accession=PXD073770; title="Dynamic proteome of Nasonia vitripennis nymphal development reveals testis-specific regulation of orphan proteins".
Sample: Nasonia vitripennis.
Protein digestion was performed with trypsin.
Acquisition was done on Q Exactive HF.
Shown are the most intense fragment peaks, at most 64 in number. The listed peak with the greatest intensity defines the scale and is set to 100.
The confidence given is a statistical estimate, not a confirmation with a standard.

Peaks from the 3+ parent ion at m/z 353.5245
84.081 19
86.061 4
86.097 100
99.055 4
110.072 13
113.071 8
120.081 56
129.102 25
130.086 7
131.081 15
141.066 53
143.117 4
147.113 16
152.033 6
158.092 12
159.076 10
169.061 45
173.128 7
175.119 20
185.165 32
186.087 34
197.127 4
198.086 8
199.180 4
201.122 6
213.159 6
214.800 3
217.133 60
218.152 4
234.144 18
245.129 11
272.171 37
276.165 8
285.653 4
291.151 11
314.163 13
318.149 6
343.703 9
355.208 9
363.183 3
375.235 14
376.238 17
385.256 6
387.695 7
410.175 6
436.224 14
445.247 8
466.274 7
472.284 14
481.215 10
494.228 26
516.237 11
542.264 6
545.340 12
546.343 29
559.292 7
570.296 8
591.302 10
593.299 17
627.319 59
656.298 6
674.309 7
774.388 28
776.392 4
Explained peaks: 86.097 -> imm. L/I | 272.171 -> y2 | 175.119 -> y1 | 472.284 -> y4 | 158.092 -> y1-NH3 | 516.237 -> b4 | 674.309 -> b6 | 656.298 -> b6-H2O | 385.256 -> y3
Peptide: TREEASIPR
Assignment confidence: secure, 99%
Other candidates: none found
Modifications: none | Elemental formula: C43H75N15O16 | Explained intensity: 20% | Cleavages seen: 5 of 8 | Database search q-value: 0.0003 | Protein's organism: Nasonia vitripennis | Residues the ladder does not order: T1-E4